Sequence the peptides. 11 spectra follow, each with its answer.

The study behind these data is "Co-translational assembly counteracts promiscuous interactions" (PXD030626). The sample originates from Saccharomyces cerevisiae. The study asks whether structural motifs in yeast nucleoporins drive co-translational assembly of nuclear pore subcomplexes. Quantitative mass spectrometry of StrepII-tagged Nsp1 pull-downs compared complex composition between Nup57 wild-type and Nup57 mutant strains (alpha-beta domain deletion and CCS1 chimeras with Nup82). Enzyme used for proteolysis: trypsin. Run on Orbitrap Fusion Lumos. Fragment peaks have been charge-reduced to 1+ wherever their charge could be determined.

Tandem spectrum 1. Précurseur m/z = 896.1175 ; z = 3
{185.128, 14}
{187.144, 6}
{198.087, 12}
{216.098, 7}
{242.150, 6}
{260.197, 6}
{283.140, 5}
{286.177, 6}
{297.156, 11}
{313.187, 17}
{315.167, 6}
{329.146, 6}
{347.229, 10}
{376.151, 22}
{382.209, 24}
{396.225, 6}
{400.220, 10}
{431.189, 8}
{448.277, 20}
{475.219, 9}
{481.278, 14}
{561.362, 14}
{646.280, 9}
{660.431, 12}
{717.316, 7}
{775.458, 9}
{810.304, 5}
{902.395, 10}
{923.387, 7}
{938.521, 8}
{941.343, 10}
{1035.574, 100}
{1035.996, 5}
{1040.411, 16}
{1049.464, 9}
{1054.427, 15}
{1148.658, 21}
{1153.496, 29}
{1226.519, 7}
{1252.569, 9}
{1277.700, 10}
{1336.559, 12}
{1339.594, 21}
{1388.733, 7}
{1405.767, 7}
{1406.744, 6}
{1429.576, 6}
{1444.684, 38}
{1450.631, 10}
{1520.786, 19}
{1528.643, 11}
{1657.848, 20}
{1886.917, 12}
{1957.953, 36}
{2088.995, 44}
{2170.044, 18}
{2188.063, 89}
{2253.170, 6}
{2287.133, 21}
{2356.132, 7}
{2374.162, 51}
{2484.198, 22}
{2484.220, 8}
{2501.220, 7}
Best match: AIQSVVMANDHDQELPYDVITSLK
Confidence in the match: 0.99
Formula: C117H188N30O40S | Mass error: -0.5 ppm | Source protein: Coatomer subunit delta (RET2, P43621) | Protein positions: 516-539 | Organism: Saccharomyces cerevisiae | Measured neutral mass: 2685.331 Da | Order taken from the database: A1-I2, N9-D10, L23-K24
Ion assignments:
ion	m/z
b2	185.13
int QS-H2O	198.09
int QS	216.10
int IQ	242.15
y2	260.20
int SVV	286.18
int QSV-H2O	297.16
b3	313.19
int QSV	315.17
y3	347.23
int PYD	376.15
b4-H2O	382.21
b4	400.22
y4	448.28
int PYDV	475.22
b5-H2O	481.28
y5	561.36
y6	660.43
y7	775.46
y8	938.52
y9	1035.57
y18-H2O^2+	1036.00
y10	1148.66
y11	1277.70
y12-NH3	1388.73
y12	1405.77
y13	1520.79
y14	1657.85
y16	1886.92
y17	1957.95
y18	2089.00
y19-H2O	2170.04
y19	2188.06
y20	2287.13
y21	2374.16
y22-H2O	2484.20

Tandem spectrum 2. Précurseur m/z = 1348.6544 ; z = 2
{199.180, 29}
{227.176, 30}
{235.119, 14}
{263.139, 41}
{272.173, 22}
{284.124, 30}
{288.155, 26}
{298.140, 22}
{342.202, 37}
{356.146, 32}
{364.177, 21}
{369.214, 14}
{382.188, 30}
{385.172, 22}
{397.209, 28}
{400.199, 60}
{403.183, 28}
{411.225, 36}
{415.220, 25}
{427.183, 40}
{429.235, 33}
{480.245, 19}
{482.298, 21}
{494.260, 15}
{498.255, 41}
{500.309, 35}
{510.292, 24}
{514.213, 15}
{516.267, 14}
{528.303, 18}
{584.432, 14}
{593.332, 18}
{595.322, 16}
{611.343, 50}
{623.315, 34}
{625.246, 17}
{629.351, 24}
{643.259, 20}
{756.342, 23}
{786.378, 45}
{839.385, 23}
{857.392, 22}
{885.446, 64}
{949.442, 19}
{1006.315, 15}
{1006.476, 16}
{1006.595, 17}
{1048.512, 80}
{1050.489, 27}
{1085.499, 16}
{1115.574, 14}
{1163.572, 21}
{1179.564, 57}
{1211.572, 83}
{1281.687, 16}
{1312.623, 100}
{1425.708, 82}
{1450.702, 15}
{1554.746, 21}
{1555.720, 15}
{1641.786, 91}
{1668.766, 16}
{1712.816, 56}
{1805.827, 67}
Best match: LLDSVTPEEASELTYYGSEVIHPF
Confidence in the match: 0.99
Formula: C123H182N26O42 | Mass error: +1.4 ppm | Source protein: Aspartokinase (HOM3, P10869) | Protein positions: 271-294 | Organism: Saccharomyces cerevisiae | Measured neutral mass: 2695.294 Da | Order taken from the database: P7-E9, G17-I21, P23-F24
Ion assignments:
ion	m/z
a2	199.18
b2	227.18
int HP	235.12
y2	263.14
int SVT	288.16
b3	342.20
int PEE	356.15
y3-H2O	382.19
y3	400.20
int DSVT	403.18
b4-H2O	411.23
int LDSV	415.22
int PEEA	427.18
b4	429.24
a5	500.31
b5-H2O	510.29
int PEEAS	514.21
b5	528.30
b6-H2O	611.34
b6	629.35
int PEEASE	643.26
y8	885.45
y9	1048.51
y10	1211.57
y11	1312.62
y12	1425.71
y13	1554.75
y14	1641.79
y15	1712.82

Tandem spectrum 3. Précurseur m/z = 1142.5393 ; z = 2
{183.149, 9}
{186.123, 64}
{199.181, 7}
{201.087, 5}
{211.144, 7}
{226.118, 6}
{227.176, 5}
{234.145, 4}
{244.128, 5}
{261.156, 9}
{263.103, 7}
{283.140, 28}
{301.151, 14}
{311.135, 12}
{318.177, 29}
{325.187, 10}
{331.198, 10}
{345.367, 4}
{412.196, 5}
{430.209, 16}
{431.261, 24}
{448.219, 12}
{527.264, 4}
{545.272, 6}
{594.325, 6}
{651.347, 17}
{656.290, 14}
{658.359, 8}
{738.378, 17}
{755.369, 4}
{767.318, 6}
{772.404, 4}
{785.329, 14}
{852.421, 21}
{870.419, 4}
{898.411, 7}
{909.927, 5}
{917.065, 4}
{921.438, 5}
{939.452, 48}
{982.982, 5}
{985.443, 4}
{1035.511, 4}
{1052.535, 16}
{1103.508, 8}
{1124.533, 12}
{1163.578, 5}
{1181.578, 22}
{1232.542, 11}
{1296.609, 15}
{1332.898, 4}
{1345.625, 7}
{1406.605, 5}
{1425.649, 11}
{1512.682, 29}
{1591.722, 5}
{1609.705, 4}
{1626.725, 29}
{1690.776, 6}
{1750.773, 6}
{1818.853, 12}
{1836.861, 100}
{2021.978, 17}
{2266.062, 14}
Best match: FDGKPLNSEDEISNSGYLGNK
Confidence in the match: 0.99
Formula: C98H150N26O37 | Mass error: -0.6 ppm | Source protein: DNA-directed RNA polymerase I subunit RPA135 (RPA135, P22138) | Protein positions: 74-94 | Organism: Saccharomyces cerevisiae | Measured neutral mass: 2283.064 Da | Order taken from the database: F1-D2, N20-K21
Ion assignments:
ion	m/z
int PL-CO	183.15
int GK	186.12
int PL	211.14
y2-NH3	244.13
y2	261.16
b2	263.10
y3-NH3	301.15
y3	318.18
int PLN	325.19
b4-H2O	430.21
y4	431.26
b4	448.22
b5-H2O	527.26
b5	545.27
y5	594.33
y6	651.35
int PLNSED	656.29
b6	658.36
y7	738.38
b7-NH3	755.37
b7	772.40
y8	852.42
y17-H2O^2+	909.93
y9-H2O	921.44
y9	939.45
y18^2+	982.98
y10-NH3	1035.51
y10	1052.54
b10	1103.51
y11-H2O	1163.58
y11	1181.58
b11	1232.54
y12	1296.61
b12	1345.63
y13	1425.65
y14	1512.68
y15-NH3	1609.71
y15	1626.73
y17-H2O	1818.85
y17	1836.86
y19	2021.98

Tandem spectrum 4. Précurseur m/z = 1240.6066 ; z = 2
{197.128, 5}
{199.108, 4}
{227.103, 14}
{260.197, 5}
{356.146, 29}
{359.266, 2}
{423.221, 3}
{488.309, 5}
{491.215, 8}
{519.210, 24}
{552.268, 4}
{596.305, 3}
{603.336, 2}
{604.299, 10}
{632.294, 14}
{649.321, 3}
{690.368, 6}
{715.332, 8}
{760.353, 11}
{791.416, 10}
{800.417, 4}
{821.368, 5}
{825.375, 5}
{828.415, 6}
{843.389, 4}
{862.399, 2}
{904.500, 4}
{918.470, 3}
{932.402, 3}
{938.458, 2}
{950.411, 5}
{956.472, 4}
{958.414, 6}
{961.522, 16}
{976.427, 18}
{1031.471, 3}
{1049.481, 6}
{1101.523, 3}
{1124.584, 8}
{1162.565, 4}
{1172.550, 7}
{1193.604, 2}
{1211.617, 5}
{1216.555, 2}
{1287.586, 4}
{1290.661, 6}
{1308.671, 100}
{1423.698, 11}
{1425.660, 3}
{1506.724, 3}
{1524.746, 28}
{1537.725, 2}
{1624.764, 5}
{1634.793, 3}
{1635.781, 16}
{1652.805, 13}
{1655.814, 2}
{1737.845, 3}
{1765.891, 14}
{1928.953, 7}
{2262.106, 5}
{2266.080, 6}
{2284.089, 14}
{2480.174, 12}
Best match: MSPDQALLSLHADYIGGDTANYK
Confidence in the match: 0.90
Formula: C108H166N28O37S | Mass error: +12.0 ppm | Source protein: 1,3-beta-glucan synthase component FKS1 (FKS1, P38631) | Protein positions: 200-222 | Organism: Saccharomyces cerevisiae | Measured neutral mass: 2479.199 Da | Order taken from the database: M1-S2, P3-L7, L10-H11, G16-D18, T19-K23
Ion assignments:
ion	m/z
y5	596.31
y8	825.38
b15^2+	828.42
y9	938.46
y10	1101.52
b11	1193.60
y11	1216.56
y12	1287.59
y14	1537.73
y15	1624.76
b15	1655.81
y16	1737.85
y21	2262.11
precursor	2480.17

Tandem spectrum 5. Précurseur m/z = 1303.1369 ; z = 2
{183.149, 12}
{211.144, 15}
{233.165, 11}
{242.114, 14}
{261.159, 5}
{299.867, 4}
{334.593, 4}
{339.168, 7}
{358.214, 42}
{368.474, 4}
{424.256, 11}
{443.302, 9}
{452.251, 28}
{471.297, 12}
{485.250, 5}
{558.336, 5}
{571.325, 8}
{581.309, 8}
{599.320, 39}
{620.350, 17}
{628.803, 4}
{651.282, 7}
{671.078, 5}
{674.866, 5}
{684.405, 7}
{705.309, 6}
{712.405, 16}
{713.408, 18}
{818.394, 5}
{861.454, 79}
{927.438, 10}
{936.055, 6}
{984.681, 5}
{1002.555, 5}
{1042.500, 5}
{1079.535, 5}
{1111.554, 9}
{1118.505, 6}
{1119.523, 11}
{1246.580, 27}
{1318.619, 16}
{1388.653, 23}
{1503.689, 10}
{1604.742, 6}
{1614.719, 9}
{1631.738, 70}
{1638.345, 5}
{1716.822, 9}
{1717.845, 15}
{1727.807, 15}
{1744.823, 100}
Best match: EEDFIALYHQAANEIPGSPIFIM
Confidence in the match: 0.90
Formula: C120H177N27O36S | Mass error: +0.9 ppm | Source protein: Acetyl-CoA carboxylase (ACC1, Q00955) | Protein positions: 268-290 | Organism: Saccharomyces cerevisiae | Measured neutral mass: 2604.259 Da | Order taken from the database: E1-A6, Y8-Q10, N13-E14, P16-S18, P19-M23
Ion assignments:
ion	m/z
int IP-CO	183.15
int IP	211.14
int FI-CO	233.17
int PGS	242.11
int FI	261.16
int PGSP	339.17
int PIF	358.21
int PGSPI	452.25
int PIFI	471.30
int ALYH	485.25
int PGSPIF	599.32
y5	620.35
b6	705.31
b7	818.39
y8	861.45
b10	1246.58
b12	1388.65
b14-NH3	1614.72
b14	1631.74
a15	1716.82
b15-NH3	1727.81
b15	1744.82

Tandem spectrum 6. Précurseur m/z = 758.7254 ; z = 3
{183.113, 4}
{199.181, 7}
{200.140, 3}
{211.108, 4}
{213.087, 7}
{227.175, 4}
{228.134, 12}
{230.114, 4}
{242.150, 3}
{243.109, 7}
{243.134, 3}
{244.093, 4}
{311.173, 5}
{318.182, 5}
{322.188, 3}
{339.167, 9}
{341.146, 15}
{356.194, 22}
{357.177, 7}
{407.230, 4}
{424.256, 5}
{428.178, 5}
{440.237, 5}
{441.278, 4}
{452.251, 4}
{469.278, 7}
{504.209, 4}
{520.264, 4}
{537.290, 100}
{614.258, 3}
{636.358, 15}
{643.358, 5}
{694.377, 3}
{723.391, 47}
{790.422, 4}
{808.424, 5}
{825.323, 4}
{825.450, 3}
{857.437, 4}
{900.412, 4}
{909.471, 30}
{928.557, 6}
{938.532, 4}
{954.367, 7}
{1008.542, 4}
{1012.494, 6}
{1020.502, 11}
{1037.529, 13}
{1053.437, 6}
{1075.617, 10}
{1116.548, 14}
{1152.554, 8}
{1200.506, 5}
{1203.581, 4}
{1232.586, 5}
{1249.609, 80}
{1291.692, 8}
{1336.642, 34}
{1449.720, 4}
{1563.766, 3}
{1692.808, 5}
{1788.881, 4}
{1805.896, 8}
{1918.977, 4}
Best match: LNQLLENLSPDQWSVPAGHR
Confidence in the match: 0.99
Formula: C100H156N30O31 | Mass error: -0.4 ppm | Source protein: Protein transport protein SEC23 (SEC23, P15303) | Protein positions: 238-257 | Organism: Saccharomyces cerevisiae | Measured neutral mass: 2273.154 Da | Order taken from the database: L1-N2, A17-R20
Ion assignments:
ion	m/z
int LL-CO	199.18
a2	200.14
b2-NH3	211.11
int PD	213.09
int LL	227.18
b2	228.13
int QL	242.15
int NQ	243.11
int LE	243.13
int EN	244.09
b3-NH3	339.17
int PDQ	341.15
b3	356.19
int LEN	357.18
int SPDQ	428.18
y4	440.24
b4-NH3	452.25
b4	469.28
y5-NH3	520.26
y5	537.29
int PDQWS	614.26
y6	636.36
b6-NH3	694.38
y7	723.39
b7-NH3	808.42
b7	825.45
y8	909.47
b8	938.53
b9-NH3	1008.54
y9-NH3	1020.50
y9	1037.53
y10	1152.55
y11-NH3	1232.59
y11	1249.61
y12	1336.64
y13	1449.72
y14	1563.77
y15	1692.81
y16-NH3	1788.88
y16	1805.90
y17	1918.98

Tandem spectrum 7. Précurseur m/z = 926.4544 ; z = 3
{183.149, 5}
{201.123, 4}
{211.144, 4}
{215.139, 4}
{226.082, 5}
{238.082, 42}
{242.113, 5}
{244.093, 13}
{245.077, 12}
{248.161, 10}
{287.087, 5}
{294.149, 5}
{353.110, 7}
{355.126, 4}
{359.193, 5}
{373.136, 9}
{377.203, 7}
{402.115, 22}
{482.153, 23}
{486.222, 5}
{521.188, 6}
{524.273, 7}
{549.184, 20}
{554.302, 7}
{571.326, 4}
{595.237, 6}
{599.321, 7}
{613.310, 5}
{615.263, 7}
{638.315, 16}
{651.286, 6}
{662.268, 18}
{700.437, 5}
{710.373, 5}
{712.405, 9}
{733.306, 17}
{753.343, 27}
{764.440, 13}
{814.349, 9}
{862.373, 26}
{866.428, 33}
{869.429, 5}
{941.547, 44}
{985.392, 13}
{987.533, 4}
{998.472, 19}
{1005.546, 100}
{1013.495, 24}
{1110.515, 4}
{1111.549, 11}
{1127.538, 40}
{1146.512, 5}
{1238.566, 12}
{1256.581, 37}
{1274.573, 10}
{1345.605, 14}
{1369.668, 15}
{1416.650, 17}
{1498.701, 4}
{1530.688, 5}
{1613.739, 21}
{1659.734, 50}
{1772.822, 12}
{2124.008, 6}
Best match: [Formyl]-EEDFIALYHQAANEIPGSPIFIM[Oxidation]K
Confidence in the match: 0.90
Formula: C127H189N29O39S | Mass error: -0.2 ppm | Source protein: Acetyl-CoA carboxylase (ACC1, Q00955) | Protein positions: 268-291 | Organism: Saccharomyces cerevisiae | Measured neutral mass: 2776.341 Da | Order taken from the database: E1-E2, L7-H9, P16-S18, P19-I20, F21-I22, M23-K24
Ion assignments:
ion	m/z
int IP-CO	183.15
int IP	211.14
int NE-H2O	226.08
int PGS	242.11
int NE	244.09
int ED	245.08
b2	287.09
y2	294.15
b3	402.12
a4	521.19
b4	549.18
y4	554.30
int PGSPIF	599.32
b5	662.27
y6-CH4SO	700.44
b6	733.31
y6	764.44
y9-CH4SO	941.55
y9-H2O	987.53
y9	1005.55
b9	1146.51
b10	1274.57
b11	1345.61
b12	1416.65
b13	1530.69
b14	1659.73
b15	1772.82

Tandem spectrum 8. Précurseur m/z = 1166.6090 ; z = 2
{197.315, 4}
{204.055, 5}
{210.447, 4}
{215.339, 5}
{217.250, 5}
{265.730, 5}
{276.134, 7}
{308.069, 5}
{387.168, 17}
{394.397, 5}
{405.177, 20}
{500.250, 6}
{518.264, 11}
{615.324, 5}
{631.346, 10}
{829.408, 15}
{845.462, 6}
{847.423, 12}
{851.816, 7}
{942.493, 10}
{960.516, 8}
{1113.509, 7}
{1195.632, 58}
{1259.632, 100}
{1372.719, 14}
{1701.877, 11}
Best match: EFQIIDTLLPGLQDEVM[Oxidation]NIK
Confidence in the match: 0.85
Alternative assignments: none of these - 0.15
Formula: C104H170N24O34S | Mass error: +0.1 ppm | Source protein: Small ribosomal subunit protein uS5 (RPS2, P25443) | Protein positions: 65-84 | Organism: Saccharomyces cerevisiae | Measured neutral mass: 2331.203 Da | Order taken from the database: E1-Q3, D6-T7, P10-K20
Ion assignments:
ion	m/z
int FQ	276.13
b3-H2O	387.17
b3	405.18
b4-H2O	500.25
b4	518.26
b5	631.35
b7-H2O	829.41
b7	847.42
b8-H2O	942.49
b8	960.52
y11-CH4SO	1195.63
y11	1259.63
y12	1372.72
y15	1701.88

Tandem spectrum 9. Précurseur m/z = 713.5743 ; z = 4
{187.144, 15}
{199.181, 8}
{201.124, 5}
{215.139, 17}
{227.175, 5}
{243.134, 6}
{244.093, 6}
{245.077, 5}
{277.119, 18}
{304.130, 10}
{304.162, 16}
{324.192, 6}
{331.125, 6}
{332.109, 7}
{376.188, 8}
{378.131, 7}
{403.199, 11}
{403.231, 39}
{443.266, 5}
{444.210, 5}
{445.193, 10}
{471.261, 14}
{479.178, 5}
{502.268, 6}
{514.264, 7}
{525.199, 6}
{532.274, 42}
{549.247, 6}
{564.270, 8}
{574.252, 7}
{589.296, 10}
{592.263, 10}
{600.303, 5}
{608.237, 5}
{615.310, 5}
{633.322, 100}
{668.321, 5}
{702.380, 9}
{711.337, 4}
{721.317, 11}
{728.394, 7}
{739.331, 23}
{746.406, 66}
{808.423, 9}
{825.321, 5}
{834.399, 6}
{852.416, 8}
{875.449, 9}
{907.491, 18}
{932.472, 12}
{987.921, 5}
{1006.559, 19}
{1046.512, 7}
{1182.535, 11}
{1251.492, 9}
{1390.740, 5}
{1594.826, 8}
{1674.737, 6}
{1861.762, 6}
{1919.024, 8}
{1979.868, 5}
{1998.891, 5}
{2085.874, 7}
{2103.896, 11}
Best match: LTDDFFISNELIEDENGELTEVER with an aluminium ion in place of three protons (+23.958 Da); the site is not settled
Confidence in the match: 0.90
Source protein: Acetyl-CoA carboxylase (ACC1, Q00955) | Protein positions: 1532-1555 | Organism: Saccharomyces cerevisiae | Measured neutral mass: 2850.268 Da
Ion assignments:
ion	m/z
a2	187.14
int LI-CO	199.18
int IS	201.12
b2	215.14
int LI	227.18
int IE	243.13
int EN	244.09
int ED	245.08
y2	304.16
int TDD	332.11
int DDF	378.13
y3	403.23
b4	445.19
int TDDF	479.18
y4-H2O	514.26
int DDFF	525.20
y4	532.27
a5	564.27
b5-H2O	574.25
b5	592.26
y5-H2O	615.31
y5	633.32
a6	711.34
b6-H2O	721.32
y6-H2O	728.39
b6	739.33
y6	746.41
b7-H2O	834.40
b7	852.42
y7	875.45
y8	932.47
y9	1046.51

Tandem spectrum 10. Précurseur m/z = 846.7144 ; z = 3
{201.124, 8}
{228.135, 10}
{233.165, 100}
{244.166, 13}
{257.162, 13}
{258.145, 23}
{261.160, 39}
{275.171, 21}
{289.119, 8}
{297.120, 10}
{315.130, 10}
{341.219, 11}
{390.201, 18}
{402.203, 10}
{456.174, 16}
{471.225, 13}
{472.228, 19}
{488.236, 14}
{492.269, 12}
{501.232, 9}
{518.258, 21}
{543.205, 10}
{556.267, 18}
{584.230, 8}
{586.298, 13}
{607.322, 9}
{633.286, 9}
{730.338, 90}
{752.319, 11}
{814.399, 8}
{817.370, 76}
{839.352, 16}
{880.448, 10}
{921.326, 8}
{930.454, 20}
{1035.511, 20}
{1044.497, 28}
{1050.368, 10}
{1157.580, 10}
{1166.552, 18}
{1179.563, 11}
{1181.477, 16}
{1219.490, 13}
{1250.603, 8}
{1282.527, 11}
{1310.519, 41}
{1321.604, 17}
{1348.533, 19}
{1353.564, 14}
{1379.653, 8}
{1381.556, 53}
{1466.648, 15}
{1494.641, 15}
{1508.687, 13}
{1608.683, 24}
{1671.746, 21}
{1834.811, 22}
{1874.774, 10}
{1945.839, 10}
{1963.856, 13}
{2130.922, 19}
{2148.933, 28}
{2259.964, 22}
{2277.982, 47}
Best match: FLEGQEYYEEALNISPDQDQK with a sodium ion in place of a proton (+21.982 Da) (unlocalised)
Confidence in the match: 0.90
Source protein: Coatomer subunit beta' (SEC27, P41811) | Protein positions: 638-658 | Organism: Saccharomyces cerevisiae | Measured neutral mass: 2537.121 Da
Ion assignments:
ion	m/z
int IS	201.12
int LN	228.14
a2	233.17
y2-H2O	257.16
y2-NH3	258.15
b2	261.16
y2	275.17
int EGQ-H2O	297.12
int EGQ	315.13
int LNI	341.22
b3	390.20
int EYY	456.17
y4-NH3	501.23
y4	518.26
int PDQDQ	584.23
y5	633.29
y6	730.34
y7	817.37
y8	930.45
y9	1044.50
y10	1157.58
a10	1282.53
b10	1310.52
a11	1353.56
y12	1379.65
b11	1381.56
a12	1466.65
b12	1494.64
y13	1508.69
b13	1608.68
y14	1671.75
y15	1834.81
y16-H2O	1945.84
y16	1963.86
b18-H2O	2130.92
b18	2148.93
y19-H2O	2259.96
y19	2277.98

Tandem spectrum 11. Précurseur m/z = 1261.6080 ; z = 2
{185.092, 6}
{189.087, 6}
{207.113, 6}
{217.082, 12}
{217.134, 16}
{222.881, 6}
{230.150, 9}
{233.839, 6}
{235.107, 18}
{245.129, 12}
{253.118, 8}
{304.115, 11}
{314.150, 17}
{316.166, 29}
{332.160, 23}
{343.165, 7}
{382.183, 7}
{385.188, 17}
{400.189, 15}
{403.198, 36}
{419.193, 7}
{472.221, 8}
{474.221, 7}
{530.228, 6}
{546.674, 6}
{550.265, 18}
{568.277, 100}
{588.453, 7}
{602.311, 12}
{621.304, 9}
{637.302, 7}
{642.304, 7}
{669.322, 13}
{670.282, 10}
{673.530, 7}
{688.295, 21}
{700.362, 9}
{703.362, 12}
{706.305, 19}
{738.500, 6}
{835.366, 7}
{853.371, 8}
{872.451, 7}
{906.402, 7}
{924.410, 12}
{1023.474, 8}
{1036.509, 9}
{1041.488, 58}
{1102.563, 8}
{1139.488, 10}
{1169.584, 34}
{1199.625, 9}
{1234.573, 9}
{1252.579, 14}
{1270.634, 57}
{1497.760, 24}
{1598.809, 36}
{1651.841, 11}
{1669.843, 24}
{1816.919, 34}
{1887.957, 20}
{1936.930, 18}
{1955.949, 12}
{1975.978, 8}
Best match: SESPFSAFATNITKPSSTTPAFSF
Confidence in the match: 0.99
Formula: C115H168N26O38 | Mass error: +0.1 ppm | Source protein: Nucleoporin NUP159 (NUP159, P40477) | Protein positions: 852-875 | Organism: Saccharomyces cerevisiae | Measured neutral mass: 2521.201 Da | Order taken from the database: S1-E2, P4-S6, N11-I12, P15-T18, P20-A21, S23-F24
Ion assignments:
ion	m/z
int SP	185.09
a2	189.09
b2	217.08
int PF-CO	217.13
int TK	230.15
y2-H2O	235.11
int PF	245.13
y2	253.12
b3	304.12
int SPF-H2O	314.15
int PAF	316.17
int SPF	332.16
y3	400.19
int PFSA	403.20
int SPFS	419.19
int PSSTT	474.22
b5-H2O	530.23
y5-H2O	550.27
y5	568.28
int PFSAFA	621.30
y6	669.32
b7-H2O	688.30
b7	706.31
b8-H2O	835.37
b8	853.37
b9-H2O	906.40
b9	924.41
y10-H2O	1023.47
y10	1041.49
y11	1169.58
b12-H2O	1234.57
b12	1252.58
y12	1270.63
y14	1497.76
y15	1598.81
y16-H2O	1651.84
y16	1669.84
y17	1816.92
y18	1887.96
b19-H2O	1936.93